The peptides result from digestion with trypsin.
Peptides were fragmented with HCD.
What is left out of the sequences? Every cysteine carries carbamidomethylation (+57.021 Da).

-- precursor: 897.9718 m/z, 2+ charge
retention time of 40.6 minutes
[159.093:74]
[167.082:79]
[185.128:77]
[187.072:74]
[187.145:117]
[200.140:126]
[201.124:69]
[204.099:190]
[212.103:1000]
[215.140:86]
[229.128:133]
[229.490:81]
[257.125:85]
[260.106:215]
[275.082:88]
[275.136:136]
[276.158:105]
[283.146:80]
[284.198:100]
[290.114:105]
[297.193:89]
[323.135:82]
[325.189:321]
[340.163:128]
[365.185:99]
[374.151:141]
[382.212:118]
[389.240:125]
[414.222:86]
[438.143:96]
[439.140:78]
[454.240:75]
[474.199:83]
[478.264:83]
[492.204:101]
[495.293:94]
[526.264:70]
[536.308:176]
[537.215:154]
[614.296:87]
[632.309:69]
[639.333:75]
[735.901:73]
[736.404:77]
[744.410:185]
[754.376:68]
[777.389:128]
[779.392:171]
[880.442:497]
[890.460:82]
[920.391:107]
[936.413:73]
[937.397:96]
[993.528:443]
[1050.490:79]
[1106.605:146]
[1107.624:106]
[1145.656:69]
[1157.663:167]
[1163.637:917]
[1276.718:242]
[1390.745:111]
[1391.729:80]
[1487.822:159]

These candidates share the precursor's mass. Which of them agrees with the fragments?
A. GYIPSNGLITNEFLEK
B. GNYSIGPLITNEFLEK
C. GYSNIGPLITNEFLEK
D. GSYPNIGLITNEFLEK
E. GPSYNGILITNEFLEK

Selected: D, GSYPNIGLITNEFLEK. Number of matched b and y ions: 10 for A, 7 for B, 9 for C, 13 for D and 9 for E.

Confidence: 0.99
Peaks accounted for:
- 276.158: y(2)
- 389.240: y(3)
- 536.308: y(4)
- 779.392: y(6)
- 880.442: y(7)
- 993.528: y(8)
- 1106.605: y(9)
- 1163.637: y(10)
- 1276.718: y(11)
- 1390.745: y(12)
- 1487.822: y(13)
- 744.410: y(13)++
- 632.309: b(6)
- 735.901: y(13)-NH3++
- 290.114: b(3)-H2O
- 614.296: b(6)-H2O
- 284.198: internal IGL
- 325.189: internal PNI
- 382.212: internal PNIG
- 495.293: internal PNIGL
- 736.404: y(13)-NH3++ 13C